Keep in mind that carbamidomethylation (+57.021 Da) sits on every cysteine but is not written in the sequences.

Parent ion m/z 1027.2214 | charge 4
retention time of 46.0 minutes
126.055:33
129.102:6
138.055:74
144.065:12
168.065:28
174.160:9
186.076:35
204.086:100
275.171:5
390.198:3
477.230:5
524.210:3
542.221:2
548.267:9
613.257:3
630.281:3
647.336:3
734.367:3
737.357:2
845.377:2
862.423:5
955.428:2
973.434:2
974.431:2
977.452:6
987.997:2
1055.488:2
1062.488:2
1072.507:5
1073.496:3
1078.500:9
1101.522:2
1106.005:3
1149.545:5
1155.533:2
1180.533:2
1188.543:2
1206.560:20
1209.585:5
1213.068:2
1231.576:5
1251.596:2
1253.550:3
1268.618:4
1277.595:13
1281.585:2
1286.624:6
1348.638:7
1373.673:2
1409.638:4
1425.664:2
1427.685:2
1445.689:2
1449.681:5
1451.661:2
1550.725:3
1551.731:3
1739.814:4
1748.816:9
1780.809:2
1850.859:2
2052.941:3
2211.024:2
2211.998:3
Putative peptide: GNSAASAASQQVTLSAGSQTETTAAGATDQSVASDGAK with O-linked sugar of composition HexNAc3 (+609.238 Da); the site is not settled - 0.90
Neutral mass: 4104.856 Da
Interpreted peaks:
y1-H2O	129.102
ox HexNAc fragment	138.055
ox HexNAc fragment	144.065
ox HexNAc-2H2O	168.065
ox HexNAc-H2O	186.076
ox HexNAc	204.086
y3	275.171
y4	390.198
y5	477.230
b7-NH3	542.221
y6	548.267
b8-NH3	613.257
b8	630.281
y7	647.336
y8	734.367
b10	845.377
y9	862.423
b11-H2O	955.428
b11	973.434
b11 M+1	974.431
y10	977.452
y23 2+	1062.488
b12	1072.507
y11	1078.500
y24 2+	1106.005
y12	1149.545
b13-H2O	1155.533
y13-H2O	1188.543
y13	1206.560
y26 2+	1213.068
b14-H2O	1268.618
y14	1277.595
b14	1286.624
y15	1348.638
b15	1373.673
y30-NH3 2+	1425.664
b16-NH3	1427.685
y16	1449.681
y17	1550.725
y17 M+1	1551.731
Y0 2+	1748.816
y19	1780.809
y22	2052.941

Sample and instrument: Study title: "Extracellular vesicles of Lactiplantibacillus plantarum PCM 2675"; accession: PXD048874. Sample conditions: organism: Lactiplantibacillus plantarum; strain: PCM 2675; material: extracellular vesicles; medium: MRS agar. Protein cleavage by trypsin. Mass spectrometer: Q Exactive HF.